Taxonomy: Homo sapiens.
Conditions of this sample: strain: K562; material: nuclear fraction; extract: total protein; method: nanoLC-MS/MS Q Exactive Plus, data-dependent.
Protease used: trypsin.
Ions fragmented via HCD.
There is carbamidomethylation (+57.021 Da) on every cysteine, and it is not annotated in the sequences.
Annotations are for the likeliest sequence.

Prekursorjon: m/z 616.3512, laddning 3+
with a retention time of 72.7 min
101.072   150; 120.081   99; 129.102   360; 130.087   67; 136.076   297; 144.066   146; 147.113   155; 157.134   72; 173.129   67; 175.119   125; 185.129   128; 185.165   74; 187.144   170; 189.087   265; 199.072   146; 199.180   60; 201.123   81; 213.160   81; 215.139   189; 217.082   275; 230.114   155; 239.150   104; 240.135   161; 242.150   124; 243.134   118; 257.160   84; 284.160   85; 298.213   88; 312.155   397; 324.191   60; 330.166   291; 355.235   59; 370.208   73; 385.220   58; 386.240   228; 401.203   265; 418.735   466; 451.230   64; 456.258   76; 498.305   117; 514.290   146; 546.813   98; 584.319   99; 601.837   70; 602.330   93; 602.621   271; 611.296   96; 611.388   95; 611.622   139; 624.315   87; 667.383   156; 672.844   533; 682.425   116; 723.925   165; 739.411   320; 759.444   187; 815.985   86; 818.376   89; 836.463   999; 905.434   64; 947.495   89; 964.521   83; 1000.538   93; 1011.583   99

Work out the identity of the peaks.
y1 +K 147.11
y4 +PAA 386.24
y7 +PQQ 739.41
y7 2+ 370.21
y8 +P 836.46
y8 2+ 418.74
y9 +Q 964.52
y10 2+ +K 546.81
y13 2+ +LLQ 723.93
y14 2+ +A 759.44
y15 2+ +L 815.99
b2 +DT 217.08
b3 +L 330.17
b4 +A 401.20
b5 +L 514.29
b9 1011.58
b12 2+ +PPQ 667.38
y1-H2O 129.10
y1-NH3 130.09
y2-NH3 201.12
y9-NH3 947.50
y11-NH3 2+ 602.33
b2-H2O 199.07
b3-H2O 312.16
a2 189.09
int LA-CO 157.13
int LA 185.13
int TL-CO 187.14
int TL 215.14
int PAA 240.14
int LQ 242.15
int QK 257.16
int LAL 298.21
int LLQ 355.24
int QKQ 385.22
int QPPQ 451.23
int LQKQ 498.31
Imm-Q 101.07

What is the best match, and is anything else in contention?
  DTLALLQKQPPQQPAAK: 99%